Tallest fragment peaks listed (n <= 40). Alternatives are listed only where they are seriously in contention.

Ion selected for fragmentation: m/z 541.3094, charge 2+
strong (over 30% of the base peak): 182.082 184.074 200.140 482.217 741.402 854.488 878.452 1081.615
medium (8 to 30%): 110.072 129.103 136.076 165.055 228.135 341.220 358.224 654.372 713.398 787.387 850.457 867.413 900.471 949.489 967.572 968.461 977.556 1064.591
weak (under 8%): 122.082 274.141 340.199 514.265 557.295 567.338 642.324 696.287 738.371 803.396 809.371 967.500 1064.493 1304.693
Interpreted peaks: 854.488 [y8] | 741.402 [y7] | 1081.615 [precursor] | 200.140 [a2] | 228.135 [b2] | 654.372 [y6] | 110.072 [imm(H)] | 341.220 [b3] | 967.572 [y9] | 567.338 [y5]
Best hit: NLLSSHVRGV, probability 99%
Modifications: none; Explained intensity: 49%; Bonds covered: 5 of 9; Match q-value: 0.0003; Source protein: Multifunctional methyltransferase subunit TRM112-like protein (TRMT112, Q9UI30); Location: 7-16; Species: Homo sapiens

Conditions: Species of origin: Homo sapiens. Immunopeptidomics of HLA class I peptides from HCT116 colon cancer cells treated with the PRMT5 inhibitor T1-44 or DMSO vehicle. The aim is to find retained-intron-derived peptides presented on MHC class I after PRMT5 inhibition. Conditions of this sample: strain: HCT116; material: colon cancer cells. Data were acquired on peptides that had not been treated with a protease. Run on Orbitrap Fusion Lumos.